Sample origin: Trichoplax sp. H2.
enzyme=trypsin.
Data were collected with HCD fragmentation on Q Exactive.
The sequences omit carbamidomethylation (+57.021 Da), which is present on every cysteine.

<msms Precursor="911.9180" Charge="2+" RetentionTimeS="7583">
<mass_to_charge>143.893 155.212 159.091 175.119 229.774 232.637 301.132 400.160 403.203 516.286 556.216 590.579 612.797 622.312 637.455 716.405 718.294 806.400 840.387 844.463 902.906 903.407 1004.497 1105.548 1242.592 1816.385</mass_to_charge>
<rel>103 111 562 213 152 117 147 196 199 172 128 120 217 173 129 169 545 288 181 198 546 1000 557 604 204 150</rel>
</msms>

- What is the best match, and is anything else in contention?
  GSSWYHTCGASIINNR (99%)

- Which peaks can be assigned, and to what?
  175.119 -> y1, 403.203 -> y3, 516.286 -> y4, 716.405 -> y6, 844.463 -> y8, 1004.497 -> y9, 1105.548 -> y10, 1242.592 -> y11, 718.294 -> b6, 612.797 -> y11-H2O 2+, 400.160 -> b4-H2O, 902.906 -> parent-H2O 2+, 903.407 -> parent-NH3 2+, 301.132 -> int YH, 159.091 -> immonium W

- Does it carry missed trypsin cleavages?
  No site was missed.

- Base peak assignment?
  The peak at m/z 903.407 comes from parent-NH3 2+, that is, the whole peptide after loss of ammonia.

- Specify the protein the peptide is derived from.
  Peptidase S1 domain-containing protein (TRIADDRAFT_63088, B3RNH0, Trichoplax adhaerens), residues 73 to 88.